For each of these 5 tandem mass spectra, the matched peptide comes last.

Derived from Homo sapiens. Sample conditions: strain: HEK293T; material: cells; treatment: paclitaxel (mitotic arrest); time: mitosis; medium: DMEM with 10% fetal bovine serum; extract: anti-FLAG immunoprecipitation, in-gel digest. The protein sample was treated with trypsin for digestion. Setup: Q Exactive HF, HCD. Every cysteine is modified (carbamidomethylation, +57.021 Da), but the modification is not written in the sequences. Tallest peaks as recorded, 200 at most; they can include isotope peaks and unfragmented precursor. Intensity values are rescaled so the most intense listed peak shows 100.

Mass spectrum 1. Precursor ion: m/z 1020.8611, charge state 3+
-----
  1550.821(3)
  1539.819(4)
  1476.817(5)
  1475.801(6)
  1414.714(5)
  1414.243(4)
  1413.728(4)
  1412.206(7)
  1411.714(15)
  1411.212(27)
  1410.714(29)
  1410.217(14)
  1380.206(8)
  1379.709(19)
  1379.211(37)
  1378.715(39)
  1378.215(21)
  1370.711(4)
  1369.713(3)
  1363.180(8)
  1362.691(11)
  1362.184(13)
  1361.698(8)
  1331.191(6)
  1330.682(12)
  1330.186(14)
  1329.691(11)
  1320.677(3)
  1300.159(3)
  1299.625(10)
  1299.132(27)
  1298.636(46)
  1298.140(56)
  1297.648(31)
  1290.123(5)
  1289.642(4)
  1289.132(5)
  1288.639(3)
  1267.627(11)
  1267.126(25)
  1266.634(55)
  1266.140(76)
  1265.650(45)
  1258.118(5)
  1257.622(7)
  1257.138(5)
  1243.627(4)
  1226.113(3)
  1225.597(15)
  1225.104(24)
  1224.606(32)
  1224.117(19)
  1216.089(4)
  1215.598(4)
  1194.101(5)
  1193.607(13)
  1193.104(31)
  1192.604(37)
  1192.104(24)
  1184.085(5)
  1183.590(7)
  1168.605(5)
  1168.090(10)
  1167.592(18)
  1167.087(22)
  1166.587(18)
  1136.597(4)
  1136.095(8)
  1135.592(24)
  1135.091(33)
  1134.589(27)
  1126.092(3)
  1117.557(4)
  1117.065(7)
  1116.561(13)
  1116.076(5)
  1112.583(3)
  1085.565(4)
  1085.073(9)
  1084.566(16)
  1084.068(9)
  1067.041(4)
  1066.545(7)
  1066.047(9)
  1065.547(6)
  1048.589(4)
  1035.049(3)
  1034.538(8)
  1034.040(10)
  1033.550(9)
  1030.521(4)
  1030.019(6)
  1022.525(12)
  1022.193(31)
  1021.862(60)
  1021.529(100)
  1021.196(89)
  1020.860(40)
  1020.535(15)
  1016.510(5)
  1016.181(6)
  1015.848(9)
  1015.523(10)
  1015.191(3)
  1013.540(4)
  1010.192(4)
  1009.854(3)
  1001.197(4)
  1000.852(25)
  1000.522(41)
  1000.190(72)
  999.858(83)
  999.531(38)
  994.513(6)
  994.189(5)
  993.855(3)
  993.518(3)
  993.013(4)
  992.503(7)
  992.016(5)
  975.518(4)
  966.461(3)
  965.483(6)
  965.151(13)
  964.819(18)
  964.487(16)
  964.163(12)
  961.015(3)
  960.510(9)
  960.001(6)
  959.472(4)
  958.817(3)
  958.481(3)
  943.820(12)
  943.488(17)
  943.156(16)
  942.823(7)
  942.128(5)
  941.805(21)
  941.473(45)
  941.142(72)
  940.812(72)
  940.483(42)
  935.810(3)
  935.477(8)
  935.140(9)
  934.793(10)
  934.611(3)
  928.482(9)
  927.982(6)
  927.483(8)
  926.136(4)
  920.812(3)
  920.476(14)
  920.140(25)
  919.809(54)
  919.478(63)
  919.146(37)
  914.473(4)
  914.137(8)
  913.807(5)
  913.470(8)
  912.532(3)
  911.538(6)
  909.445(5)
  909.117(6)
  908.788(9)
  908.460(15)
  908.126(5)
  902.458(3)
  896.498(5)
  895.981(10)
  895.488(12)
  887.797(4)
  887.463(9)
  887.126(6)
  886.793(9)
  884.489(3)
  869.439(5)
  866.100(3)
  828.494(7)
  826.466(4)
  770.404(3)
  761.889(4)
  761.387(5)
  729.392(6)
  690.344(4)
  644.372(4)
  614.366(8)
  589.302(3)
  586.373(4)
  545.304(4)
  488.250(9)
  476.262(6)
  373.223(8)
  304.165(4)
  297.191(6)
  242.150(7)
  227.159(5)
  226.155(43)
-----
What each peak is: 1021.529 -> precursor^3 iso2; 1021.196 -> precursor^3 iso1; 999.858 -> precursor-CH4SO^3 iso1; 941.142 -> y24^3 iso2; 1000.190 -> precursor-CH4SO^3 iso2; 940.812 -> y24^3 iso1; 1021.862 -> precursor^3 iso3; 1298.140 -> y22^2 iso1; 1298.636 -> y22^2 iso2; 941.473 -> y24^3 iso3; 940.483 -> y24^3; 1000.522 -> precursor-CH4SO^3 iso3; 1020.860 -> precursor^3; 1378.715 -> y24-CH4SO^2 iso1; 999.531 -> precursor-CH4SO^3; 1379.211 -> y24-CH4SO^2 iso2; 1192.604 -> y21-CH4SO^2 iso1; 1135.091 -> y20-CH4SO^2 iso1; 1297.648 -> y22^2; 1193.104 -> y21-CH4SO^2 iso2; 1410.714 -> y24^2 iso1; 1411.212 -> y24^2 iso2; 1134.589 -> y20-CH4SO^2; 1299.132 -> y22^2 iso3; 1192.104 -> y21-CH4SO^2; 1135.592 -> y20-CH4SO^2 iso2; 1167.087 -> y20^2 iso1; 1378.215 -> y24-CH4SO^2; 1224.117 -> y21^2; 1379.709 -> y24-CH4SO^2 iso3; 1166.587 -> y20^2; 1167.592 -> y20^2 iso2; 1084.566 -> y19-CH4SO^2 iso1; 1411.714 -> y24^2 iso3; 1330.186 -> y23-CH4SO^2 iso1; 1410.217 -> y24^2; 1193.607 -> y21-CH4SO^2 iso3; 1330.682 -> y23-CH4SO^2 iso2; 895.488 -> y16-CH4SO^2; 964.163 -> y25^3; 1329.691 -> y23-CH4SO^2; 1168.090 -> y20^2 iso3; 1015.523 -> precursor-NH3^3 iso1; 1085.073 -> y19-CH4SO^2 iso2; 1066.047 -> y18^2 iso1; 928.482 -> y16^2 iso2; 1033.550 -> y18-CH4SO^2; 1084.068 -> y19-CH4SO^2; 614.366 -> b6; 1136.095 -> y20-CH4SO^2 iso3; 1361.698 -> y23^2; 913.470 -> b9-H2O; 927.483 -> y16^2; 1066.545 -> y18^2 iso2; 828.494 -> y7; 242.150 -> b3; 1065.547 -> y18^2; 927.982 -> y16^2 iso1; 1331.191 -> y23-CH4SO^2 iso3; 729.392 -> b7; 911.538 -> y8-CH4SO; 1475.801 -> y13-CH4SO; 1476.817 -> y13-CH4SO iso1; 1116.076 -> y19^2; 761.387 -> b14^2; 1289.132 -> y22-H2O^2 iso1; 992.016 -> y17^2; 1216.089 -> y21-NH3^2 iso1; 761.889 -> b14^2 iso1; 1085.565 -> y19-CH4SO^2 iso3; 1289.642 -> y22-H2O^2 iso2; 914.473 -> b9-H2O iso1; 1539.819 -> y13; 1370.711 -> b25-NH3^2; 304.165 -> y2; 975.518 -> y8; 1067.041 -> y18^2 iso3; 545.304 -> y4; 1215.598 -> y21-NH3^2; 1048.589 -> y9-CH4SO; 644.372 -> y5; 586.373 -> a6; 1288.639 -> y22-H2O^2; 1015.191 -> precursor-NH3^3; 770.404 -> y13^2; 1112.583 -> y9; 966.461 -> b18-NH3^2
Proposed peptide: GLAPKFDTTFESARPTQTHM[+15.9949]ALVQLER
Probability: 0.99
Calculated mass: 3059.5499 Da
Error: +3.8 ppm
Matched intensity: 58%
Bond coverage: 17 of 26
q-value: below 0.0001
Protein match: NAD-dependent protein deacylase sirtuin-6 (SIRT6, Q8N6T7)
Organism: Homo sapiens
Stretches of unproven order: G1-L2, S12-R14, P15-T18, A21-L22, Q24-L25, E26-R27

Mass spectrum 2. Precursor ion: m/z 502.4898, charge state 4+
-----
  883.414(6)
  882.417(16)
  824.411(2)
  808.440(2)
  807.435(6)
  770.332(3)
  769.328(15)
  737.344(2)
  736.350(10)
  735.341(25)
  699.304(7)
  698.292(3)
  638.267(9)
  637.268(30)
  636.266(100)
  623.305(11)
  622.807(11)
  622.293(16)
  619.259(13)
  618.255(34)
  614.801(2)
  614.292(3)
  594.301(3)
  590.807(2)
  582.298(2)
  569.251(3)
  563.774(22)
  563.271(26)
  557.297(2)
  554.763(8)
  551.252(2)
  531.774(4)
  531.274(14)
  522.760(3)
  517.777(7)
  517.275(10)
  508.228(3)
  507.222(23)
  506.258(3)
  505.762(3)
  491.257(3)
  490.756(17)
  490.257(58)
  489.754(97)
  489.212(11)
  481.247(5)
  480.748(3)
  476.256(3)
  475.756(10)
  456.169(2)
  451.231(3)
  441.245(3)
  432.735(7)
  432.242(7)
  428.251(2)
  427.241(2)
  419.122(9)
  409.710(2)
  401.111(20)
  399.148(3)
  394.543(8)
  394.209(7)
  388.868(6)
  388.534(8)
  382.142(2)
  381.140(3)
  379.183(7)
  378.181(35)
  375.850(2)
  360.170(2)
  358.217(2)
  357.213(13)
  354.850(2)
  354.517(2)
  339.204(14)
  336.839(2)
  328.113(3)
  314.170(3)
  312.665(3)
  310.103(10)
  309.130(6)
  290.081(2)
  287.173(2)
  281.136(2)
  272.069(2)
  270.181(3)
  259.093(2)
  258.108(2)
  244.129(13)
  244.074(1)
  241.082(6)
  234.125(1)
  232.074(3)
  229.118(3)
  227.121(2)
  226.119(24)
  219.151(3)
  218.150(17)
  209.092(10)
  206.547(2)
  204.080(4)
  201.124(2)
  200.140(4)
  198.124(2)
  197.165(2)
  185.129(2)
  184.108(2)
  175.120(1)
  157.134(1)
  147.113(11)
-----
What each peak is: 636.266 -> y5; 489.754 -> b9^2; 490.257 -> b9^2 iso1; 378.181 -> y3; 618.255 -> y5-H2O; 637.268 -> y5 iso1; 563.271 -> b10^2; 735.341 -> y6; 226.119 -> b2-H2O; 507.222 -> y4; 563.774 -> b10^2 iso1; 401.111 -> EEC-H2O internal; 218.150 -> y2; 490.756 -> b9^2 iso2; 339.204 -> b3-H2O; 357.213 -> b3; 244.129 -> b2; 619.259 -> y5-H2O iso1; 147.113 -> y1; 489.212 -> y4-H2O; 736.350 -> y6 iso1; 638.267 -> y5 iso2; 419.122 -> EEC internal; 554.763 -> b10-NH3^2; 379.183 -> y3 iso1; 432.735 -> b8^2; 309.130 -> HGN internal; 241.082 -> EE-H2O internal; 807.435 -> b7; 200.140 -> y2-H2O; 204.080 -> CA-CO internal; 314.170 -> LAE internal; 219.151 -> y2 iso1; 491.257 -> b9^2 iso3; 480.748 -> b9-H2O^2; 229.118 -> VE internal; 451.231 -> AELH internal; 508.228 -> y4 iso1; 232.074 -> CA internal; 456.169 -> HGNM[+15.9949] internal; 201.124 -> y2-NH3; 259.093 -> EE internal; 428.251 -> b4; 227.121 -> b2-H2O iso1; 557.297 -> b5; 808.440 -> b7 iso1; 272.069 -> EC-H2O internal; 375.850 -> b10^3; 185.129 -> LA internal; 290.081 -> EC internal; 358.217 -> b3 iso1; 360.170 -> y3-H2O; 157.134 -> LA-CO internal
Proposed peptide: DKLAELHGNM[+15.9949]FVEECAK
Probability: 0.99
Calculated mass: 2005.9237 Da
Error: +3.2 ppm
Matched intensity: 73%
Bond coverage: 14 of 16
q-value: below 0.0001
Protein match: NAD-dependent protein deacylase sirtuin-6 (SIRT6, Q8N6T7)
Organism: Homo sapiens
Stretches of unproven order: D1-K2, L6-H7

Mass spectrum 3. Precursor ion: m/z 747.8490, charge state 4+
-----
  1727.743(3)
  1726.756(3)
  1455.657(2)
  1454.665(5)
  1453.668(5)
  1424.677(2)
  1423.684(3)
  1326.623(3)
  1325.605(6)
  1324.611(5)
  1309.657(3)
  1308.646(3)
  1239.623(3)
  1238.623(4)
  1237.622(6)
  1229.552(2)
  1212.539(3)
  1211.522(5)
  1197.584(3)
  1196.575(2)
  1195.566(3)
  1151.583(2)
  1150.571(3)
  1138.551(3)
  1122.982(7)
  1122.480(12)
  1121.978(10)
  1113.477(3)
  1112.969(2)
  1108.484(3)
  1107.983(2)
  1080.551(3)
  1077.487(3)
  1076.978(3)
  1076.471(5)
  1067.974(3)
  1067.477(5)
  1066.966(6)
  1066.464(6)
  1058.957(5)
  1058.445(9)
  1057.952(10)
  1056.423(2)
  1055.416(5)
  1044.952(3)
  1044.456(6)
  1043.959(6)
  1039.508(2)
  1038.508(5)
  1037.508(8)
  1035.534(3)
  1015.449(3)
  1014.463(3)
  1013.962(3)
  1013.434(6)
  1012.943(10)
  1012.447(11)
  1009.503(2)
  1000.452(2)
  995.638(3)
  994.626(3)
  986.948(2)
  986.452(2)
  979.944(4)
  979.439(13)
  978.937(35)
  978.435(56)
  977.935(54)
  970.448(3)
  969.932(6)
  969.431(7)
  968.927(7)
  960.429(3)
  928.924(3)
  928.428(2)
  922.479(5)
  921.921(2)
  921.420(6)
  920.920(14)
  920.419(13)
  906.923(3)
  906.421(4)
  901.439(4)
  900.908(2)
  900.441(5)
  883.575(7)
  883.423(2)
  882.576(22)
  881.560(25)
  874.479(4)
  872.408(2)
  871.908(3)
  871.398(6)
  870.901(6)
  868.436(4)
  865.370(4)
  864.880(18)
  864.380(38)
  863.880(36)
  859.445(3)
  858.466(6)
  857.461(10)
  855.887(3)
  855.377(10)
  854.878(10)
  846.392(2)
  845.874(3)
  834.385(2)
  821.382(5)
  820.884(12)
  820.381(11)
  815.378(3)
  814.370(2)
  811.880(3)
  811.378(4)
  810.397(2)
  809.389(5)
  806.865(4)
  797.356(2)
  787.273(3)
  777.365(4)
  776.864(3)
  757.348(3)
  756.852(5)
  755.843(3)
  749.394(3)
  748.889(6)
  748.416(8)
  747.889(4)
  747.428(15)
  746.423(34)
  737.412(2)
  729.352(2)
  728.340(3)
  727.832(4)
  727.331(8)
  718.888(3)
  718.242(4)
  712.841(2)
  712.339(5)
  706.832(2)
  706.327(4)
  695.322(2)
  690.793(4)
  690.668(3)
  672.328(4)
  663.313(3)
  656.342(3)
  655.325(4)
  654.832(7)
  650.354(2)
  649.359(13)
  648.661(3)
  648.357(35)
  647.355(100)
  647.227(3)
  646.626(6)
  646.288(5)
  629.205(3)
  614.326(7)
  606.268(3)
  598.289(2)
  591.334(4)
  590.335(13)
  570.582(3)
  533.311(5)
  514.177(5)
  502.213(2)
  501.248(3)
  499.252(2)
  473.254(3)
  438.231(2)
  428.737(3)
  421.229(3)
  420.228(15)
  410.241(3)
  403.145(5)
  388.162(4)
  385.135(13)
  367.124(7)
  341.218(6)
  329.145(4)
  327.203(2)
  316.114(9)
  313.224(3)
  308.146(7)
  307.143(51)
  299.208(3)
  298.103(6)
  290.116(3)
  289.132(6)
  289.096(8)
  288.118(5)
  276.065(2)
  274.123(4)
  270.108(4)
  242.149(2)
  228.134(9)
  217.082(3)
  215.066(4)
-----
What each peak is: 647.355 -> y6; 978.435 -> b18^2 iso1; 977.935 -> b18^2; 307.143 -> y2; 864.380 -> b16^2 iso1; 863.880 -> b16^2; 648.357 -> y6 iso1; 978.937 -> b18^2 iso2; 864.880 -> b16^2 iso2; 420.228 -> y3; 920.920 -> b17^2 iso1; 590.335 -> y5; 385.135 -> b4-H2O; 920.419 -> b17^2; 979.439 -> b18^2 iso3; 649.359 -> y6 iso2; 1122.480 -> b20^2 iso1; 854.878 -> b16-H2O^2; 855.377 -> b16-H2O^2 iso1; 857.461 -> y8-NH3; 1121.978 -> b20^2; 1057.952 -> b19^2; 228.134 -> QV internal; 1058.445 -> b19^2 iso1; 316.114 -> b3; 727.331 -> b13^2; 289.096 -> CQ internal; 968.927 -> b18-H2O^2; 969.431 -> b18-H2O^2 iso1; 1122.982 -> b20^2 iso2; 308.146 -> y2 iso1; 969.932 -> b18-H2O^2 iso2; 298.103 -> b3-H2O; 289.132 -> y2-H2O; 341.218 -> GGLI internal; 921.420 -> b17^2 iso2; 858.466 -> y8-NH3 iso1; 1325.605 -> b12 iso1; 288.118 -> a3; 403.145 -> b4; 533.311 -> y4; 1211.522 -> b11; 514.177 -> b5-H2O; 1324.611 -> b12; 388.162 -> CQV internal; 874.479 -> y8; 274.123 -> IC internal; 727.832 -> b13^2 iso1; 215.066 -> b2; 591.334 -> y5 iso1; 606.268 -> b11^2; 855.887 -> b16-H2O^2 iso2; 290.116 -> y2-NH3; 217.082 -> DT internal; 1113.477 -> b20-H2O^2 iso1; 787.273 -> b8-H2O; 728.340 -> b13^2 iso2; 629.205 -> b6-H2O; 755.843 -> b14^2; 1726.756 -> b16; 421.229 -> y3 iso1; 1112.969 -> b20-H2O^2; 276.065 -> DC internal; 921.921 -> b17^2 iso3; 327.203 -> VGGL internal; 797.356 -> b15-H2O^2
Proposed peptide: [+42.0106]-GDTSEDASIHRLEGTDLDCQVGGLICK
Probability: 0.99
Calculated mass: 2987.3601 Da
Error: +2.3 ppm
Matched intensity: 57%
Bond coverage: 17 of 26
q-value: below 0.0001
Protein match: Pre-mRNA-splicing factor ATP-dependent RNA helicase PRP16 (DHX38, Q92620)
Organism: Homo sapiens
Stretches of unproven order: G1-D2, E5-R11, T15-D16, C26-K27

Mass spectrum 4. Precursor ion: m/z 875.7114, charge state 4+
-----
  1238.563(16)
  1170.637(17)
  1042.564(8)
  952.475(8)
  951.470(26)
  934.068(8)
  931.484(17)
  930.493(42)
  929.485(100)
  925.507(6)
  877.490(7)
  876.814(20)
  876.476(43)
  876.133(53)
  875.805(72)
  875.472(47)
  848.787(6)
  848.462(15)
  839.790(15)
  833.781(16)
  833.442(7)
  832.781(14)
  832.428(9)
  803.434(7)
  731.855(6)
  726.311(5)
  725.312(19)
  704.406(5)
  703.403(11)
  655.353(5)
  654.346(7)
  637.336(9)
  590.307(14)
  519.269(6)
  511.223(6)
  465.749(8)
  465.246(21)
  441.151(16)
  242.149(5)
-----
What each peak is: 929.485 -> y8; 930.493 -> y8 iso1; 951.470 -> b9; 465.246 -> y8^2; 1170.637 -> y10; 590.307 -> y5; 703.403 -> y6; 832.428 -> y7; 952.475 -> b9 iso1; 465.749 -> y8^2 iso1; 1042.564 -> y9; 654.346 -> b6; 519.269 -> y4; 655.353 -> b6 iso1; 704.406 -> y6 iso1; 242.149 -> LQ internal
Proposed peptide: LLPSDQPAEPNFSTLLTAASYLQLPELAALCR
Probability: 0.90
Calculated mass: 3498.8069 Da
Error: +2.8 ppm
Matched intensity: 40%
Bond coverage: 9 of 31
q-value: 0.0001
Protein match: Hypermethylated in cancer 2 protein (HIC2, Q96JB3)
Organism: Homo sapiens
Stretches of unproven order: L1-Q6, P7-E9, P10-L22, A29-R32

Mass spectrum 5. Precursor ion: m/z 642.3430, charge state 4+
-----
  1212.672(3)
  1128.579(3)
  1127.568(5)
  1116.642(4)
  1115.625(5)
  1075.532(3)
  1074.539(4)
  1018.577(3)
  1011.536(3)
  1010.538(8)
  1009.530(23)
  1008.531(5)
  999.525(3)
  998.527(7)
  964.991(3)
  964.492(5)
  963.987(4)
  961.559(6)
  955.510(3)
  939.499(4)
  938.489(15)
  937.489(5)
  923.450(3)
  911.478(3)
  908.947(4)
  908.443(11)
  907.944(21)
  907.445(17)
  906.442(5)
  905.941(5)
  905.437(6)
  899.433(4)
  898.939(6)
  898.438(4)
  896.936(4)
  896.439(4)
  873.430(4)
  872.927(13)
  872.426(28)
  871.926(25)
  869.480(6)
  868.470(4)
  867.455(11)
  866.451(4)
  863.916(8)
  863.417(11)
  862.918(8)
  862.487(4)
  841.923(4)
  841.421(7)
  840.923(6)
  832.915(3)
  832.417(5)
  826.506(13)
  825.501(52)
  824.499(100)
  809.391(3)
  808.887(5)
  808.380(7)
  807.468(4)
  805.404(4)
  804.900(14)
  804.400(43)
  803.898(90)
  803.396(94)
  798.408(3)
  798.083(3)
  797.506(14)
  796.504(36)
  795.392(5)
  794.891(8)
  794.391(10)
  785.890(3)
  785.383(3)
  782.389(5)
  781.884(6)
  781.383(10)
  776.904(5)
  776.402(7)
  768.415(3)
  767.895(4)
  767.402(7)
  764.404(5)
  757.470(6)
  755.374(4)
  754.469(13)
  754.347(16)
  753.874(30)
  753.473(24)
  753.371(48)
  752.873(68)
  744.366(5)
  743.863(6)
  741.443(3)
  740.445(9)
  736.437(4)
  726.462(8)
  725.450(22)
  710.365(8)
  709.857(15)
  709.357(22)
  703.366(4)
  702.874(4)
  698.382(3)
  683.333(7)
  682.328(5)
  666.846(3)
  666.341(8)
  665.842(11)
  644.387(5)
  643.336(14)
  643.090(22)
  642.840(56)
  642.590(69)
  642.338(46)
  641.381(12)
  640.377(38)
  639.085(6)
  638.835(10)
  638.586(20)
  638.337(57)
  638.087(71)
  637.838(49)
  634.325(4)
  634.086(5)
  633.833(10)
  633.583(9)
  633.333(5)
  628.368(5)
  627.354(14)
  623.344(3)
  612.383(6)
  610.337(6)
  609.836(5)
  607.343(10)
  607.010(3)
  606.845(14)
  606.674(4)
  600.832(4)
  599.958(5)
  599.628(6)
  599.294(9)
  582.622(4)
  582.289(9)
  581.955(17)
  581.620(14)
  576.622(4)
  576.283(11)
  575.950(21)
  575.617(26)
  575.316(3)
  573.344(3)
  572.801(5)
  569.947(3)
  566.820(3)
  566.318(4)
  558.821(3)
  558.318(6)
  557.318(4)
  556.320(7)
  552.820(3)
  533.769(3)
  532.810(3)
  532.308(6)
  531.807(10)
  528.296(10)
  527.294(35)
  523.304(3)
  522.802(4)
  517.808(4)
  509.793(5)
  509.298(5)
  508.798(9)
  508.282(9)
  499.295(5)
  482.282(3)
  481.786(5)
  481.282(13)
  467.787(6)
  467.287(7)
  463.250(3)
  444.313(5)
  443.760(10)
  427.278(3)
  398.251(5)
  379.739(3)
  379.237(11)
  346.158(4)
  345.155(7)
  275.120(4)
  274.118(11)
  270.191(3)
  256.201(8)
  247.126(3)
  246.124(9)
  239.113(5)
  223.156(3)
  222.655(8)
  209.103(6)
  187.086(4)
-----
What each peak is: 824.499 -> b7; 803.396 -> y13^2; 803.898 -> y13^2 iso1; 638.087 -> precursor-NH3^4; 642.590 -> precursor^4 iso1; 752.873 -> y12^2; 638.337 -> precursor-NH3^4 iso1; 642.840 -> precursor^4 iso2; 825.501 -> b7 iso1; 637.838 -> precursor-H2O^4; 753.371 -> y12^2 iso1; 642.338 -> precursor^4; 804.400 -> y13^2 iso2; 640.377 -> b5; 796.504 -> a7; 527.294 -> b4; 753.874 -> y12^2 iso2; 872.426 -> y14^2 iso1; 871.926 -> y14^2; 643.090 -> precursor^4 iso3; 709.357 -> y11^2; 907.944 -> y15^2 iso1; 638.586 -> precursor-NH3^4 iso2; 907.445 -> y15^2; 581.955 -> y14^3 iso1; 709.857 -> y11^2 iso1; 581.620 -> y14^3; 797.506 -> a7 iso1; 627.354 -> y5-NH3; 804.900 -> y13^2 iso3; 826.506 -> b7 iso2; 481.282 -> b8^2; 872.927 -> y14^2 iso2; 641.381 -> b5 iso1; 274.118 -> SW internal; 665.842 -> y10^2; 908.443 -> y15^2 iso2; 863.417 -> y14-NH3^2; 379.237 -> y6^2; 443.760 -> y7^2; 638.835 -> precursor-NH3^4 iso3; 531.807 -> b9^2; 794.391 -> y13-H2O^2; 528.296 -> b4 iso1; 246.124 -> SW-CO internal; 508.282 -> y8^2; 740.445 -> y6-NH3; 582.289 -> y14^3 iso2; 794.891 -> y13-H2O^2 iso1; 710.365 -> y11^2 iso2; 863.916 -> y14-NH3^2 iso1; 666.341 -> y10^2 iso1; 862.918 -> y14-H2O^2; 222.655 -> y3^2; 556.320 -> y4-NH3; 841.421 -> b14^2 iso1; 776.402 -> b13^2; 998.527 -> y8-NH3; 905.437 -> b15^2; 869.480 -> y7-NH3; 532.308 -> b9^2 iso1; 209.103 -> AH internal; 612.383 -> a5; 743.863 -> y12-H2O^2; 898.939 -> y15-NH3^2; 757.470 -> y6; 840.923 -> b14^2; 610.337 -> b11-H2O^2 iso1; 961.559 -> b8; 964.492 -> y16^2 iso1; 744.366 -> y12-H2O^2 iso1; 481.786 -> b8^2 iso1; 609.836 -> b11-H2O^2; 1127.568 -> y9-NH3; 572.801 -> y9^2; 499.295 -> a4; 644.387 -> y5; 795.392 -> y13-H2O^2 iso2; 398.251 -> b3; 905.941 -> b15^2 iso1; 776.904 -> b13^2 iso1; 906.442 -> b15^2 iso2; 239.113 -> HT internal; 898.438 -> y15-H2O^2; 522.802 -> b9-H2O^2; 896.936 -> b15-H2O^2 iso1; 963.987 -> y16^2; 582.622 -> y14^3 iso3; 899.433 -> y15-NH3^2 iso1; 841.923 -> b14^2 iso2; 896.439 -> b15-H2O^2; 557.318 -> y4-NH3 iso1; 702.874 -> b12-H2O^2; 873.430 -> y14^2 iso3; 275.120 -> SW internal iso1; 807.468 -> b7-NH3; 908.947 -> y15^2 iso3; 736.437 -> b6-NH3; 703.366 -> b12-NH3^2; 566.318 -> b10-H2O^2; 247.126 -> SW-CO internal iso1; 666.846 -> y10^2 iso2; 379.739 -> y6^2 iso1; 741.443 -> y6-NH3 iso1; 1128.579 -> y9-NH3 iso1; 223.156 -> y3^2 iso1; 999.525 -> y8-NH3 iso1; 798.083 -> b20^3; 964.991 -> y16^2 iso2; 573.344 -> y4; 566.820 -> b10-H2O^2 iso1; 427.278 -> y3-NH3; 270.191 -> b2; 532.810 -> b9^2 iso2; 523.304 -> b9-H2O^2 iso1
Proposed peptide: RLQELLAHTSSWEEELAELRR
Probability: 0.99
Calculated mass: 2565.3299 Da
Error: +5.0 ppm
Matched intensity: 76%
Bond coverage: 18 of 20
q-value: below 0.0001
Protein match: FYVE and coiled-coil domain-containing protein 1 (FYCO1, Q9BQS8)
Organism: Homo sapiens
Stretches of unproven order: R1-L2, L19-R20